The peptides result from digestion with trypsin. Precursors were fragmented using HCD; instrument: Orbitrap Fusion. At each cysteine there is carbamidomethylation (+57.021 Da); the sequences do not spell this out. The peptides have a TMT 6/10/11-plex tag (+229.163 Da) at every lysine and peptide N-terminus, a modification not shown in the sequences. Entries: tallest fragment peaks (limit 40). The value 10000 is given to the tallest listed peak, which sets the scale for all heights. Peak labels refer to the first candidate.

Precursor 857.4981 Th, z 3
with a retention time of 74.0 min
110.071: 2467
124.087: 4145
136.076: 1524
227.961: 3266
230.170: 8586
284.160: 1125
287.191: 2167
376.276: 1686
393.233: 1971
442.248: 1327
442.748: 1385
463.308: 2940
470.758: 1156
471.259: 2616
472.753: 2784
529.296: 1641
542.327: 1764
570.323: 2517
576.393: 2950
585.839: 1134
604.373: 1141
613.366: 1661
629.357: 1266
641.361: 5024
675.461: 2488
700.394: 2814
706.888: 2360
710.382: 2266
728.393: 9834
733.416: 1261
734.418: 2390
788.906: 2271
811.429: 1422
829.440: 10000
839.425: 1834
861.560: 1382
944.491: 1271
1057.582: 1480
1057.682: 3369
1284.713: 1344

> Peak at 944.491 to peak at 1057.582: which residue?
The spacing comes out at 113.091. That corresponds to leucine or isoleucine (L/I), residue mass 113.084.

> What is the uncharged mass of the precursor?
That works out to 2569.472 Da: (m/z − 1.00728) × 3.

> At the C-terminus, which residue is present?
Lysine, K.

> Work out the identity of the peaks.
230.17,cleaved tag
284.16,internal PVS
376.28,y1
463.31,y2
472.75,b6(2+)
529.30,b7(2+)
576.39,y3
585.84,b8(2+)
629.36,b3
675.46,y4
706.89,b10(2+)
861.56,y6
944.49,b6
1057.58,b7
1057.68,y8
1284.71,b9

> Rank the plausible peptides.
1. RQDSVELLNQTPVSVVISK | confident

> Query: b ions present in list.
b3, b6, b7, b8, b9 and b10.

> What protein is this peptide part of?
Short stop, isoform H (shot, A1Z9J3), residues 4619 to 4637.

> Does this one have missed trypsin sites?
Missed after R1; count 1.

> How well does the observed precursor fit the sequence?
Calculated m/z: 857.5021; error: -4.7 ppm.